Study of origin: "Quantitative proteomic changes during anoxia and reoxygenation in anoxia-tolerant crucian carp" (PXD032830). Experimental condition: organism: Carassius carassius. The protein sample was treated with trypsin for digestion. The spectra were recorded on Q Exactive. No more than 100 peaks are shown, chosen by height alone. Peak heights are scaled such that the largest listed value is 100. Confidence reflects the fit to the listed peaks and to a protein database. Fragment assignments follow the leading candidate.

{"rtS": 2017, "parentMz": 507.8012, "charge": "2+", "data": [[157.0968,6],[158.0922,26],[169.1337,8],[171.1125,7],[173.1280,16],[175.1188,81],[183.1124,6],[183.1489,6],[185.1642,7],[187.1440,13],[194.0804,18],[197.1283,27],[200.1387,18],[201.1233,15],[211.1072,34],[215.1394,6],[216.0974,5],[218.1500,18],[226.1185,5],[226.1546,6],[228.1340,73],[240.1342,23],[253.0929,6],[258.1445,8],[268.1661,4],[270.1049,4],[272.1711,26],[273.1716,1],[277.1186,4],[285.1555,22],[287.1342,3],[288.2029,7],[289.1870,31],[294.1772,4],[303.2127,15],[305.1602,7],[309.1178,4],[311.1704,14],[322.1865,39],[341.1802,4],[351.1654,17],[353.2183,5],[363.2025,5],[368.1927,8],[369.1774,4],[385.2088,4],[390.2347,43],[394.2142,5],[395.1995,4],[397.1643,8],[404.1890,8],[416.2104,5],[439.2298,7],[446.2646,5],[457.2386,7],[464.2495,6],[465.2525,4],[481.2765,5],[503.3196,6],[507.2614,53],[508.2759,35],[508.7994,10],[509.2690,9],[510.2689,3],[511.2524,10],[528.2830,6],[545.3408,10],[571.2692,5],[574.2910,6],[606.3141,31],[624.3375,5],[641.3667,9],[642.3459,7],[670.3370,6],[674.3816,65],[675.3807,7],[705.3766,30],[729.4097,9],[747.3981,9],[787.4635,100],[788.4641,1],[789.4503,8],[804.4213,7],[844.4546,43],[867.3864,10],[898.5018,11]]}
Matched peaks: y2 +AK = 218.15 | y3 +A = 289.19 | y4 +T = 390.23 | y5 +I = 503.32 | y7 +GN = 674.38 | y8 +I = 787.46 | b2 +VQ = 228.13 | y2-NH3 = 201.12 | y9-NH3 = 898.50 | b2-NH3 = 211.11 | a2 = 200.14 | internal IGN = 285.16 | y7 isotope = 675.38 | y8 isotope = 788.46
Sequences that fit: {"VQIGNITAAK": "firm, 99%"}
Formula: C44H79N13O14 | Calculated mass: 1013.5869 Da | Precursor error: +0.9 ppm | Explained intensity: 34% | Backbone bonds with an ion: 6 of 9 | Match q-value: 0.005 | Measured neutral mass: 1013.588 Da